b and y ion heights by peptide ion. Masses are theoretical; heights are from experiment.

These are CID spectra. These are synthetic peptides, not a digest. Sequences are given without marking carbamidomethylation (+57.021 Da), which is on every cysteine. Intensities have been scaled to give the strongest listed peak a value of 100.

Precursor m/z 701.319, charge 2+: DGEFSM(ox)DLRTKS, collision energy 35
    302.098 (6) = b3
    335.193 (1) = y3
    433.724 (3) = y7^2
    449.167 (4) = b4
    477.240 (3) = y8^2
    491.294 (13) = y4
    534.227 (3) = b9^2
    536.199 (16) = b5
    550.774 (25) = y9^2
    584.751 (4) = b10^2
    604.378 (28) = y5
    615.295 (28) = y10^2
    643.806 (43) = y11^2
    648.798 (18) = b11^2
    683.234 (100) = b6
    719.405 (7) = y6
    798.261 (6) = b7
    866.440 (6) = y7
    911.345 (4) = b8
    953.472 (13) = y8
    1067.446 (10) = b9
    1100.541 (4) = y9
    1168.494 (6) = b10
    1229.583 (7) = y10

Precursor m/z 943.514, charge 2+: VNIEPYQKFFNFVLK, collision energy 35
    327.203 (6) = b3
    359.265 (3) = y3
    456.245 (9) = b4
    506.334 (4) = y4
    585.837 (3) = y9^2
    620.377 (8) = y5
    633.830 (2) = b10^2
    667.369 (5) = y10^2
    690.851 (3) = b11^2
    716.361 (100) = b6
    764.385 (13) = b12^2
    767.445 (13) = y6
    780.417 (12) = y12^2
    813.919 (2) = b13^2
    836.958 (29) = y13^2
    844.420 (6) = b7
    870.461 (1) = b14^2
    893.980 (14) = y14^2
    914.513 (28) = y7
    972.515 (2) = b8
    1042.608 (19) = y8
    1119.583 (6) = b9
    1170.667 (9) = y9
    1266.652 (6) = b10
    1333.730 (4) = y10
    1380.695 (5) = b11
    1430.783 (93) = y11
    1527.763 (4) = b12
    1559.826 (9) = y12
    1626.832 (11) = b13
    1672.910 (2) = y13
    1739.916 (4) = b14

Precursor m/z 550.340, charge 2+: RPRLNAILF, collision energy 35
    166.086 (10) = y1
    254.161 (17) = b2
    262.177 (2) = b4^2
    279.170 (15) = y2
    319.198 (10) = b5^2
    354.717 (33) = b6^2
    392.254 (2) = y3
    410.262 (4) = b3
    411.259 (78) = b7^2
    423.763 (1) = y7^2
    463.292 (2) = y4
    467.801 (100) = b8^2
    472.290 (2) = y8^2
    523.346 (5) = b4
    637.389 (3) = b5
    708.426 (5) = b6
    821.510 (23) = b7
    846.520 (16) = y7
    934.594 (6) = b8
    943.572 (19) = y8

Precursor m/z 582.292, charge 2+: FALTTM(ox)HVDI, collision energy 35
    219.113 (36) = b2
    247.129 (14) = y2
    332.197 (15) = b3
    346.197 (1) = y3
    366.173 (1) = y6^2
    409.697 (2) = b7^2
    416.697 (3) = y7^2
    433.245 (13) = b4
    459.231 (7) = b8^2
    473.239 (41) = y8^2
    483.256 (9) = y4
    508.758 (4) = y9^2
    516.745 (100) = b9^2
    534.292 (6) = b5
    630.292 (17) = y5
    681.328 (2) = b6
    731.339 (48) = y6
    818.387 (5) = b7
    832.387 (90) = y7
    917.455 (31) = b8
    945.471 (69) = y8
    1016.508 (6) = y9
    1032.482 (14) = b9

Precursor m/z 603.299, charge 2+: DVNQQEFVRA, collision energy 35
    215.103 (2) = b2
    246.156 (47) = y2
    311.171 (2) = y5^2
    329.146 (4) = b3
    345.224 (17) = y3
    375.201 (3) = y6^2
    439.230 (5) = y7^2
    457.204 (11) = b4
    492.293 (41) = y4
    496.251 (32) = y8^2
    545.786 (11) = y9^2
    558.775 (100) = b9^2
    585.263 (54) = b5
    621.336 (35) = y5
    714.305 (12) = b6
    749.394 (37) = y6
    861.374 (10) = b7
    877.453 (15) = y7
    960.442 (24) = b8
    991.496 (7) = y8
    1090.564 (1) = y9
    1116.543 (1) = b9

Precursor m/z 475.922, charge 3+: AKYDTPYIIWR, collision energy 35
    175.119 (36) = y1
    200.139 (7) = b2
    237.645 (40) = y3^2
    290.142 (2) = b5^2
    294.187 (54) = y4^2
    338.669 (22) = b6^2
    361.198 (100) = y2
    363.203 (2) = b3
    375.719 (2) = y5^2
    420.200 (72) = b7^2
    424.245 (68) = y6^2
    533.284 (52) = b9^2
    579.277 (29) = b5
    587.366 (100) = y4
    613.814 (6) = y9^2
    626.324 (6) = b10^2
    676.330 (15) = b6
    750.430 (19) = y5
    839.393 (63) = b7
    847.482 (3) = y6
    952.477 (30) = b8